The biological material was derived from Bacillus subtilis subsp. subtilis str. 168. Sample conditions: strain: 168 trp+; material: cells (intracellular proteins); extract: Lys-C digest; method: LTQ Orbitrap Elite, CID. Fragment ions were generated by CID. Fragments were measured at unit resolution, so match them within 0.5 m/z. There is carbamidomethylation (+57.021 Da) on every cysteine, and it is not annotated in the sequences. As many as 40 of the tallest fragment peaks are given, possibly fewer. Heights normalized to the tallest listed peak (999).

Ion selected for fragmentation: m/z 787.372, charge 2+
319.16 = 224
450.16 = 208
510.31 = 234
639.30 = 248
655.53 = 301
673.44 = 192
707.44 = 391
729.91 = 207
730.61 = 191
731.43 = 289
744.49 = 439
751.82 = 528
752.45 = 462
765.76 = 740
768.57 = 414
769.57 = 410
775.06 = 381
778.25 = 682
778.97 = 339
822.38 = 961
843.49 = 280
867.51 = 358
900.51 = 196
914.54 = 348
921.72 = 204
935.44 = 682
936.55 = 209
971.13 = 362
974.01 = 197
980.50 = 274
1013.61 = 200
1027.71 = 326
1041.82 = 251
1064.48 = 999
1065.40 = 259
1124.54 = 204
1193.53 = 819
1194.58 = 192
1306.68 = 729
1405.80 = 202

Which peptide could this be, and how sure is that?
APVLEELDQEMGDK
Estimated confidence: 99%

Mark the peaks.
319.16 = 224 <y3>
450.16 = 208 <y4>
510.31 = 234 <b5>
639.30 = 248 <b6>
655.53 = 301 <unassigned>
673.44 = 192 <unassigned>
707.44 = 391 <y6>
729.91 = 207 <unassigned>
730.61 = 191 <unassigned>
731.43 = 289 <unassigned>
744.49 = 439 <unassigned>
751.82 = 528 <y13^2+>
752.45 = 462 <b7>
765.76 = 740 <unassigned>
768.57 = 414 <unassigned>
769.57 = 410 <unassigned>
775.06 = 381 <unassigned>
778.25 = 682 <prec-18^2+>
778.97 = 339 <unassigned>
822.38 = 961 <y7>
843.49 = 280 <unassigned>
867.51 = 358 <b8>
900.51 = 196 <unassigned>
914.54 = 348 <unassigned>
921.72 = 204 <unassigned>
935.44 = 682 <y8>
936.55 = 209 <y8 M+1>
971.13 = 362 <unassigned>
974.01 = 197 <unassigned>
980.50 = 274 <unassigned>
1013.61 = 200 <unassigned>
1027.71 = 326 <unassigned>
1041.82 = 251 <unassigned>
1064.48 = 999 <y9>
1065.40 = 259 <y9 M+1>
1124.54 = 204 <b10>
1193.53 = 819 <y10>
1194.58 = 192 <y10 M+1>
1306.68 = 729 <y11>
1405.80 = 202 <y12>

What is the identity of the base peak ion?
The peak at m/z 1064.48 is y9: the last 9 residues (ELDQEMGDK), charge 1+.

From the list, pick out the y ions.
y3, y4, y6, y7, y8, y9, y10, y11, y12 and y13.

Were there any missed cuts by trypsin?
The peptide contains none.